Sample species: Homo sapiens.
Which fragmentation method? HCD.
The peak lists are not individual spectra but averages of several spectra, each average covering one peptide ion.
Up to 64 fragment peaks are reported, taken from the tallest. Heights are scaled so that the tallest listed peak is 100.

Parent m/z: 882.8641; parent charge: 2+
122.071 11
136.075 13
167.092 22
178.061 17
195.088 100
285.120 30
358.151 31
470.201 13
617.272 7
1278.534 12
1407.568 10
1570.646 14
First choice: GHYESGSGQTSGFGQHE
Confidence: high, 90%
Mods: none
Chemical formula: C73H101N23O29
Calculated mass: 1763.7136 Da
Cleavages seen: 6 of 16
Protein match: Hornerin (HRNR, Q86YZ3)
Taxon: Homo sapiens
Identified fragments:
136.075,Imm-Y
167.092,a2
195.088,b2
285.120,y2
358.151,b3
470.201,y4
617.272,y5
1278.534,y13
1407.568,y14
1570.646,y15